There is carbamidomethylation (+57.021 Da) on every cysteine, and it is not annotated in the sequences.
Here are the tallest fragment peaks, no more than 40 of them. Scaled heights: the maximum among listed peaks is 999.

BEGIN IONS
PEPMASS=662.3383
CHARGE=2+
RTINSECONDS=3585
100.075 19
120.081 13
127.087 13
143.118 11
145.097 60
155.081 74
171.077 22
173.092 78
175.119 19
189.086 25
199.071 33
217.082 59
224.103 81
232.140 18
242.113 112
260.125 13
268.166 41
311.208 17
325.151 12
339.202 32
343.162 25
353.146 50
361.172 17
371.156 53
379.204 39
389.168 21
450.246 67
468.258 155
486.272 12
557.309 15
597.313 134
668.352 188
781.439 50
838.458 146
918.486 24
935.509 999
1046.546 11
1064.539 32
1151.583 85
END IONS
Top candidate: ATSEPGLAFAFGR
Match probability: 0.99
Elemental formula: C60H90N16O18; Monoisotopic mass: 1322.6619 Da; Share of listed intensity explained: 91%; Backbone bonds with an ion: 11 of 12; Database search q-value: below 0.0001; Protein match: Peptidase A1 domain-containing protein (SMACR_03712, A0A8S8ZYK3); Species: Sordaria macrospora; Measured neutral mass: 1322.662 Da; Peptide ends: one end was not made by the enzyme
Peak annotations: y9 (935.509) | y6 (668.352) | y9²⁺ (468.258) | y8 (838.458) | y5 (597.313) | b3-H2O (242.113) | y11 (1151.583) | b2 (173.092) | b2-H2O (155.081) | y4 (450.246) | a2 (145.097) | int SE (217.082) | b4-H2O (371.156) | y7 (781.439) | int PGL (268.166) | y3 (379.204) | int SE-H2O (199.071) | int PGLA (339.202) | int TS (189.086) | y9-NH3 (918.486) | int TS-H2O (171.077) | b4 (389.168) | y1 (175.119) | y2 (232.140) | a4 (361.172) | int PGLAFA (557.309) | imm F (120.081) | b3 (260.125) | int PGLAF (486.272) | y10-H2O (1046.546)

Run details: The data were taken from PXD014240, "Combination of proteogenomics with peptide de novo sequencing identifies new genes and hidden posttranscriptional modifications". organism=Sordaria macrospora. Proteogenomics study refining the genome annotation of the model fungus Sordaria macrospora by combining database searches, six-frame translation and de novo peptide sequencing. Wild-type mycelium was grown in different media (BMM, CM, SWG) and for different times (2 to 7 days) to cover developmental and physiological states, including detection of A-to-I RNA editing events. Proteins were proteolysed with trypsin.